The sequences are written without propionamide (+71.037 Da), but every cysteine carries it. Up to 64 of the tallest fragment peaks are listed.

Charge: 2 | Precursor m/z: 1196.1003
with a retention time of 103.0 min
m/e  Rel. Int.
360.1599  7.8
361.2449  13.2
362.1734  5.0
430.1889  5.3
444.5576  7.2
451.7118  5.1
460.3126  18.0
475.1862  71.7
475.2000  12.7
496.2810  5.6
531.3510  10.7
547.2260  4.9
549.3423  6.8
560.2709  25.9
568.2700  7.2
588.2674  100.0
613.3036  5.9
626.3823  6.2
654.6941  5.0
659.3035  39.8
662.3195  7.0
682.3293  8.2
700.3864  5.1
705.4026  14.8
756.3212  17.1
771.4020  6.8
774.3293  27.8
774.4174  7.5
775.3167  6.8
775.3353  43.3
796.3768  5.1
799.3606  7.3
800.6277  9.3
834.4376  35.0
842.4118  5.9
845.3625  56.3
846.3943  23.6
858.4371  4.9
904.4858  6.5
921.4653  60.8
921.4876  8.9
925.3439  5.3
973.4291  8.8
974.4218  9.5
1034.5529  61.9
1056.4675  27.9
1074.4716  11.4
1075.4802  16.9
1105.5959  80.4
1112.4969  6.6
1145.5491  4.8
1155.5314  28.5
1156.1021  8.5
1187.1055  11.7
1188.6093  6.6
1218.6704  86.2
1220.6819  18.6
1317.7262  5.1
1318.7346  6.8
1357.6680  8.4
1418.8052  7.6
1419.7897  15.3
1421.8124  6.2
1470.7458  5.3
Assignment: [-17.0265]-QTFDLADAQTVLALSECAVTLK
P(correct): 0.90
Chemical formula: C105H171N25O36S | Monoisotopic mass: 2390.2039 Da | Error: -7.5 ppm | Cleavages seen: 17 of 21 | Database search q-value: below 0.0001 | Organism: Homo sapiens | Stretches of unproven order: Q1-F3, T20-K22
Interpreted peaks:
b5: 588.27
y11: 1218.67
y10: 1105.60
b4: 475.19
y9: 1034.55
y8: 921.47
b8: 845.36
b6: 659.30
y7: 834.44
b11-H2O: 1155.53
b10-H2O: 1056.47
b7: 774.33
a5: 560.27
y4: 460.31
b7-H2O: 756.32
y6: 705.40
y3: 361.24
parent-H2O++: 1187.11
b10: 1074.47
y5: 531.35
b9: 973.43
b13: 1357.67
b3: 360.16
y13: 1418.81
y12 M+1: 1318.73
b14: 1470.75
y12: 1317.73
y16-NH3++: 858.44

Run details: The sample comes from Homo sapiens. Conditions of this sample: material: cerebral cortex; clinical group: Alzheimer disease; extract: sarkosyl-insoluble fraction. Proteins were digested with trypsin. The instrument was timsTOF Pro.